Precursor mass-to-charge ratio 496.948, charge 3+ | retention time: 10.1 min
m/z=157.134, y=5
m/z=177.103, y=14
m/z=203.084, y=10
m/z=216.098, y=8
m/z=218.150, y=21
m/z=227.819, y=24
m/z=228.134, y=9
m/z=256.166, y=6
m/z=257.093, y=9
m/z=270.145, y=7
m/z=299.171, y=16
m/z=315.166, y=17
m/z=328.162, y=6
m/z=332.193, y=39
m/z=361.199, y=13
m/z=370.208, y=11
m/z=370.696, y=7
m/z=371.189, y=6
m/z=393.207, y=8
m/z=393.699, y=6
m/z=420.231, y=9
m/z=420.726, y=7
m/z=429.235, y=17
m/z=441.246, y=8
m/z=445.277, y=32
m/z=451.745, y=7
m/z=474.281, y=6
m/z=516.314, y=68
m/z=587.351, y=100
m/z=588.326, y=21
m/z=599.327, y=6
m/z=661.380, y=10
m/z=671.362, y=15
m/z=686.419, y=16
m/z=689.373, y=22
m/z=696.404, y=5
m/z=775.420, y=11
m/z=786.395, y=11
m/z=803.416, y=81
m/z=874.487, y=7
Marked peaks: 218.15 is y2 | 332.19 is y3 | 445.28 is y4 | 516.31 is y5 | 587.35 is y6 | 686.42 is y7 | 361.20 is b3 | 474.28 is b4 | 588.33 is b5 | 689.37 is b6 | 803.42 is b7 | 451.75 is b8^2 | 315.17 is y3-NH3 | 671.36 is b6-H2O | 786.40 is b7-NH3 | 393.21 is b7-H2O^2 | 393.70 is b7-NH3^2 | 177.10 is a2 | 661.38 is a6 | 775.42 is a7 | 216.10 is int NT | 228.13 is int IN | 256.17 is int AAL | 299.17 is int ALN | 370.21 is int AALN
Proposed peptide: GFRINTNVAALNAK, 0.99
Explained intensity: 81%
Bond coverage: 10 of 13
Observed mass: 1487.822 Da

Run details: Sample: Campylobacter jejuni. Colonies lysed in urea or SDS loading buffer with heat, short SDS-PAGE stacking into one band, in-gel trypsin digestion, desalting; nanoLC C18 20-min gradient, Orbitrap Exploris 240 positive mode DDA. Experimental condition: material: bacterial colonies isolated from retail chicken meat; medium: selective agar, microaerobic, 37 °C; extract: whole-cell lysate, in-gel trypsin digest. Proteins were digested with trypsin. The mass spectrometer was Orbitrap Exploris 240.